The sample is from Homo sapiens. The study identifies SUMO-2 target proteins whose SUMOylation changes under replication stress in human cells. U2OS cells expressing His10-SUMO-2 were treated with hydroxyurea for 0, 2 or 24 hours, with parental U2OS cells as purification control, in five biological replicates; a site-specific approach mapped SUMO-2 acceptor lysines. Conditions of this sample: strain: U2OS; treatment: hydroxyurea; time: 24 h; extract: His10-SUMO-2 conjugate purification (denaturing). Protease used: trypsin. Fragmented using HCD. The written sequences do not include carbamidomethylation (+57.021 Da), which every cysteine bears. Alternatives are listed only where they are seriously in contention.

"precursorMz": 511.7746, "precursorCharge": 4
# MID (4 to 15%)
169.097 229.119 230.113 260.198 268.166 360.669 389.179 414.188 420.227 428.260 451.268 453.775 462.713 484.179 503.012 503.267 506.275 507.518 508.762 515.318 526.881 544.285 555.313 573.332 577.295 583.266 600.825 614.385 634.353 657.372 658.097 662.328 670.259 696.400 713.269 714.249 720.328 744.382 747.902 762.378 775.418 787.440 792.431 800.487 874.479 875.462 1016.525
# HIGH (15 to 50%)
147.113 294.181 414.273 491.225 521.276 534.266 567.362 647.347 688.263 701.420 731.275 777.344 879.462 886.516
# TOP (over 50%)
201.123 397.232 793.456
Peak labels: 147.113: y1 +K, 260.198: y2 +L, 420.227: y3 +C, 521.276: y4 +T, 634.353: y5 +I, 879.462: y8 +SGT, 1016.525: y9 +H, 508.762: y9++, 577.295: y10++ +H, 544.285: y15+++, 792.431: b7, 503.267: y4-H2O, 268.166: b2-NH3, 534.266: b4-NH3, 662.328: b6-NH3, 775.418: b7-NH3, 874.479: b8-NH3, 506.275: b9-NH3++, 507.518: prec-NH3++++
Top hit: [Carbamyl]-KIEHGALVHHSGTITCLK - confident, 99%
Modifications: carbamylation on the N-terminus
Elemental formula: C88H146N28O26S
Theoretical neutral mass: 2043.0684 Da
Precursor mass error: +0.4 ppm
Matched intensity: 21%
From protein: p21-activated protein kinase-interacting protein 1 (PAK1IP1, Q9NWT1)
Location: 72-89
Taxon: Homo sapiens
Measured neutral mass: 2043.069 Da
Order taken from the database: K1-E3, H4-L7, S11-T13